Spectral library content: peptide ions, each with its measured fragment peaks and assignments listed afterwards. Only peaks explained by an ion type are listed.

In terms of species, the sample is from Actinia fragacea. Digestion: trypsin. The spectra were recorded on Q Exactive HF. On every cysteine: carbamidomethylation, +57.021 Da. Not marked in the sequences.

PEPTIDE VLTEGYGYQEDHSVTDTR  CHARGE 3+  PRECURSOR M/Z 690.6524
101.071 (4.2) = imm. Q
110.071 (5.2) = imm. H
136.076 (22.0) = imm. Y
175.118 (12.7) = y1
185.165 (70.4) = a2
187.144 (4.8) = int. LT-CO
193.097 (8.3) = int. GY-CO
197.128 (9.8) = int. LT-H2O
201.123 (5.3) = int. VT
203.102 (17.9) = int. TE-CO
213.159 (41.5) = b2
215.139 (8.9) = int. LT
221.092 (5.6) = int. GY
231.097 (14.4) = int. TE
276.166 (100.0) = y2
278.113 (4.6) = int. GYG
288.119 (7.4) = int. TEG
296.196 (4.3) = b3-H2O
314.206 (7.9) = b3
465.717 (4.7) = y8++
492.239 (8.0) = y4
591.307 (7.1) = y5
594.264 (4.2) = y10++
675.798 (6.7) = y11++
678.341 (16.5) = y6
704.308 (27.4) = y12++
785.835 (6.6) = y13++
814.349 (48.5) = y14++
815.397 (12.0) = y7
869.867 (5.0) = y15-H2O++
878.872 (12.4) = y15++
920.386 (4.8) = y16-H2O++
929.395 (23.7) = y16++
1059.468 (14.5) = y9
1187.520 (9.5) = y10
1407.601 (6.0) = y12
Match confidence: almost certain, 99%

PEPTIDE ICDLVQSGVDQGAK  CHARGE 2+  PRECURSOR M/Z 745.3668
101.071 (4.5) = imm. Q
129.102 (11.4) = y1-H2O
130.086 (6.6) = y1-NH3
133.043 (4.2) = imm. C(cam)
147.112 (11.6) = y1
186.087 (8.0) = int. QG
229.117 (5.3) = int. DL
246.127 (12.4) = a2
274.120 (36.1) = b2
275.170 (9.6) = y3
276.064 (30.7) = int. CD
328.185 (3.8) = int. DLV
361.153 (4.8) = a3
385.218 (3.2) = y4-H2O
386.202 (7.6) = y4-NH3
389.148 (100.0) = b3
403.229 (24.8) = y4
474.236 (14.4) = a4
488.216 (21.2) = int. CDLV
502.231 (17.0) = b4
518.255 (17.0) = y5
573.302 (4.7) = a5
601.299 (5.0) = b5
617.321 (4.5) = y6
674.344 (26.3) = y7
761.376 (47.1) = y8
871.426 (12.3) = y9-H2O
872.408 (40.9) = y9-NH3
889.435 (40.3) = y9
988.502 (47.1) = y10
1101.588 (11.9) = y11
1199.583 (3.9) = y12-NH3
1216.613 (32.7) = y12
1376.641 (4.6) = y13
Match confidence: almost certain, 99%

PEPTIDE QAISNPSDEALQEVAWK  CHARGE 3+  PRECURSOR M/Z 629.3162
101.071 (39.1) = a1
102.055 (66.2) = imm. E
129.102 (63.2) = y1-H2O
130.086 (53.3) = y1-NH3
147.112 (99.8) = y1
159.091 (59.9) = imm. W
200.103 (21.4) = b2
282.108 (26.5) = int. PSD-H2O
296.161 (27.8) = b3-NH3
300.118 (39.0) = int. PSD
313.185 (40.2) = b3
333.190 (77.7) = y2
404.228 (97.1) = y3
429.161 (32.6) = int. PSDE
496.249 (82.3) = b5-H2O
500.197 (25.0) = int. PSDEA
503.295 (41.6) = y4
514.260 (73.8) = b5
632.339 (73.5) = y5
743.368 (45.1) = y6-NH3
760.395 (100.0) = y6
813.371 (23.7) = b8
873.479 (75.0) = y7
942.416 (24.4) = b9
944.517 (37.6) = y8
1013.451 (26.2) = b10
1188.581 (29.4) = y10
Match confidence: almost certain, 99%

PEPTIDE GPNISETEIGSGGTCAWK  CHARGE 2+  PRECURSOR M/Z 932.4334
127.086 (13.4) = a2
129.102 (17.9) = y1-H2O
147.112 (21.7) = y1
155.081 (14.7) = b2
159.091 (25.1) = imm. W
212.102 (23.3) = int. PN
228.134 (8.4) = int. NI
251.113 (7.5) = b3-H2O
269.123 (82.0) = b3
333.190 (13.4) = y2
354.212 (74.3) = a4
382.207 (31.6) = b4
404.230 (15.5) = y3
412.217 (10.2) = int. PNIS
452.214 (14.9) = b5-NH3
469.238 (10.0) = b5
564.256 (14.7) = y4
598.280 (16.6) = b6
722.320 (12.3) = y6
732.817 (9.5) = y14-H2O++
779.347 (28.9) = y7
828.366 (11.3) = b8
866.375 (29.1) = y8
923.401 (100.0) = y9
941.452 (12.5) = b9
1036.487 (51.3) = y10
1147.515 (11.9) = y11-H2O
1165.524 (20.9) = y11
1166.526 (22.8) = y11 isotope
1266.570 (50.1) = y12
1267.578 (50.5) = y12 isotope
1395.611 (25.2) = y13
1482.651 (71.4) = y14
1483.653 (72.4) = y14 isotope
Match confidence: almost certain, 99%

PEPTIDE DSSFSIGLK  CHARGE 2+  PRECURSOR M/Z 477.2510
120.081 (100.0) = imm. F
129.102 (58.6) = y1-H2O
130.086 (34.2) = y1-NH3
147.112 (59.6) = y1
175.071 (75.8) = a2
185.055 (19.1) = b2-H2O
203.066 (24.1) = b2
260.196 (20.8) = y2
272.087 (20.6) = b3-H2O
317.217 (32.1) = y3
367.214 (23.3) = y7-H2O++
430.300 (18.4) = y4
517.333 (49.7) = y5
664.400 (34.9) = y6
751.430 (43.0) = y7
Match confidence: almost certain, 99%

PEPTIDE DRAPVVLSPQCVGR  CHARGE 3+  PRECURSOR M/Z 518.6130
101.071 (68.2) = imm. Q
175.118 (38.7) = y1
232.140 (12.2) = y2
358.678 (54.1) = y6++
459.266 (48.9) = b9-H2O++
491.238 (31.9) = y4
511.297 (12.9) = a5
539.292 (61.6) = b5
610.364 (26.6) = a6
619.297 (22.1) = y5
633.334 (12.4) = y12-NH3++
638.360 (100.0) = b6
716.348 (95.8) = y6
723.450 (15.3) = a7
751.445 (24.0) = b7
803.380 (44.4) = y7
810.484 (12.1) = a8
838.474 (17.2) = b8
916.464 (13.2) = y8
Match confidence: almost certain, 99%